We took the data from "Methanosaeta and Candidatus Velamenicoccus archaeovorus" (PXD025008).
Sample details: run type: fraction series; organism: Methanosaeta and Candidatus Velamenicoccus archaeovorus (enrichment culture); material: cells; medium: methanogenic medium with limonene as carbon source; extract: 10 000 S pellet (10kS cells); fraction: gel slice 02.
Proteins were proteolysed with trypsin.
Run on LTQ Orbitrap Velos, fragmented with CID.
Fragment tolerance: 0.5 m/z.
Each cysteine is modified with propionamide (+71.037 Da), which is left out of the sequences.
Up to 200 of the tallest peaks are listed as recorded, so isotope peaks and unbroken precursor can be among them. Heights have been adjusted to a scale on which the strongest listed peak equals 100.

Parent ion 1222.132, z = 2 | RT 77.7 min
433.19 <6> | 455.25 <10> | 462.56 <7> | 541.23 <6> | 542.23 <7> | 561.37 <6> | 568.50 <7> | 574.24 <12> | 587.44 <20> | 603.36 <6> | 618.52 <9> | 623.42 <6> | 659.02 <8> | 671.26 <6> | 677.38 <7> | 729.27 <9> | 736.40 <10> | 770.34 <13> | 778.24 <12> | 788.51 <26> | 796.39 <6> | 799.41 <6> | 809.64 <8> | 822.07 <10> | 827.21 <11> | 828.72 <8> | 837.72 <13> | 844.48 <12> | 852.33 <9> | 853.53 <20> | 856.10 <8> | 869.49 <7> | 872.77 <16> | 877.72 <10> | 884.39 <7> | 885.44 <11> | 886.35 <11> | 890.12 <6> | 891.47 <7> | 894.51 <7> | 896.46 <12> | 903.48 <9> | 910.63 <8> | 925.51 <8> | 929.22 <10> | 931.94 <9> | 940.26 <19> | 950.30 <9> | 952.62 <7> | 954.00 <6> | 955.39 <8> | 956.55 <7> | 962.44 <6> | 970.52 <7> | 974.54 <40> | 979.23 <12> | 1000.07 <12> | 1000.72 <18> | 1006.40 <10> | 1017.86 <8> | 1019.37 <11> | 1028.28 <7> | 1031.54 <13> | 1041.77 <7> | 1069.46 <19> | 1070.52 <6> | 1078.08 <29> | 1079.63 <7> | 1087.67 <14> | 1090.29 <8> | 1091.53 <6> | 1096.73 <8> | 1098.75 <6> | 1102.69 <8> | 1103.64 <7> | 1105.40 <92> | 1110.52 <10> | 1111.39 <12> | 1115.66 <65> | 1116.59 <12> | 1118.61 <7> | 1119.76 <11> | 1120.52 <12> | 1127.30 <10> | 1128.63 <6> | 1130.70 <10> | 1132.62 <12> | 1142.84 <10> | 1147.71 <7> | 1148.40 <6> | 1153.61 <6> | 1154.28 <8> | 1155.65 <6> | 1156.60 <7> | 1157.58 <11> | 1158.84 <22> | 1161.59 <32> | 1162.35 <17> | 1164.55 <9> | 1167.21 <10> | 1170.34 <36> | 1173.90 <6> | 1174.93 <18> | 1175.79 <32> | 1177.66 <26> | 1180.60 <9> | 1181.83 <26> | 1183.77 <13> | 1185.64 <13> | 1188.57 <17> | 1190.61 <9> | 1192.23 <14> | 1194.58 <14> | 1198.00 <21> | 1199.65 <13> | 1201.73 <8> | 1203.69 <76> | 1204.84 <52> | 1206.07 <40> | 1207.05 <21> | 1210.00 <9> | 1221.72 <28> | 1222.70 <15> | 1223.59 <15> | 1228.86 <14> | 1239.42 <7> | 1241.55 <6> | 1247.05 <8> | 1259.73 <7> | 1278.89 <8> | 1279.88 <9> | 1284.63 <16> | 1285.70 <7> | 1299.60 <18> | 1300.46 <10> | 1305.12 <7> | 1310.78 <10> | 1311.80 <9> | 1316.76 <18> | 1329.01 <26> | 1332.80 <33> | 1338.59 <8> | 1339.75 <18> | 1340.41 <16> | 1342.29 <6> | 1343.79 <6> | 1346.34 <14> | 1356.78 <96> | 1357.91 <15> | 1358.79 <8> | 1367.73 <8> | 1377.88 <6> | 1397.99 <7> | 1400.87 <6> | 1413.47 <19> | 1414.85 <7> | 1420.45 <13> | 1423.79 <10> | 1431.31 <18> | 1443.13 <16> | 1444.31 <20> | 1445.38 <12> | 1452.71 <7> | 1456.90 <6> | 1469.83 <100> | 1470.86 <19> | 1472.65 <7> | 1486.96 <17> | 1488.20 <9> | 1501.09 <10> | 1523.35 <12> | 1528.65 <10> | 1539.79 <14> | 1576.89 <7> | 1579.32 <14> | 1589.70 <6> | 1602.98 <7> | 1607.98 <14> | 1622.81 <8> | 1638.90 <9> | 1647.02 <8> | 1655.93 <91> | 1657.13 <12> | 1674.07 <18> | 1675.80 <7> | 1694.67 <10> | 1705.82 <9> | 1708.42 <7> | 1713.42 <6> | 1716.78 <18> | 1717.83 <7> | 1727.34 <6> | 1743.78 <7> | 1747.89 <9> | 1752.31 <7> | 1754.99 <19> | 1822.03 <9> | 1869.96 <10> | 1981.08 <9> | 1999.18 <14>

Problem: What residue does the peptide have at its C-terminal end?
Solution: Lysine, i.e. K.

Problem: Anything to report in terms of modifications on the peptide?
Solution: The answer is no.

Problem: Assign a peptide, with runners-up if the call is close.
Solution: FSPIEDVWLQLDYVYLLMAK
Posterior probability: 0.99

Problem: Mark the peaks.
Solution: 1115.66 = y9 | 1228.86 = y10 | 1356.78 = y11 | 1469.83 = y12 | 1655.93 = y13 | 1754.99 = y14 | 1869.96 = y15 | 1999.18 = y16 | 1000.07 = y16++ | 1105.40 = y18++ | 574.24 = b5 | 788.51 = b7 | 974.54 = b8 | 1087.67 = b9 | 1705.82 = b14 | 1339.75 = y11-NH3 | 1638.90 = y13-NH3 | 1981.08 = y16-H2O | 770.34 = b7-H2O | 1310.78 = b11-H2O | 1116.59 = y9 isotope | 1311.80 = b11-H2O isotope | 1357.91 = y11 isotope | 1470.86 = y12 isotope | 1657.13 = y13 isotope